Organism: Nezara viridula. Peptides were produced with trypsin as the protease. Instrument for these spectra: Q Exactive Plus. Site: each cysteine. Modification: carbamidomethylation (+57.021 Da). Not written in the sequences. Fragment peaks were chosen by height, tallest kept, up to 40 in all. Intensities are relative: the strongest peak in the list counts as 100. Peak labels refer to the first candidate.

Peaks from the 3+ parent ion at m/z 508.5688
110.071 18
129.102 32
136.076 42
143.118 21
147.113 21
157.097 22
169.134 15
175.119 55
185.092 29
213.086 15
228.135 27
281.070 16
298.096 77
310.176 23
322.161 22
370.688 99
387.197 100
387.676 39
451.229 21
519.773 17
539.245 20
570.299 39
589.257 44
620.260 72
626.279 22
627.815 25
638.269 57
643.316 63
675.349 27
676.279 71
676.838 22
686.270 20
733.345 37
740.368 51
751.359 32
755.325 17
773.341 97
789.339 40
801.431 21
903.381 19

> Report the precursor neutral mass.
Using (m/z − 1.00728) × 3, the mass is 1522.685 Da.

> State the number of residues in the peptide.
Residues: 14.

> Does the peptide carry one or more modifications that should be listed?
No.

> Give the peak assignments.
y3+ 387.197
y7+ 773.341
b2+ 298.096
b6-H2O+ 620.260
b6+ 638.269
y1+ 175.119
y5+ 589.257
b7-H2O+ 733.345
b7+ 751.359
internal VG-CO 129.102
internal PS 185.092
internal VG 157.097
imm(H) 110.071
y7-H2O+ 755.325
internal DP 213.086

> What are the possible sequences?
CHPVGSIPSSDPDR, probability 99%

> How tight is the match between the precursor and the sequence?
Computed m/z 508.5684, giving +0.7 ppm error.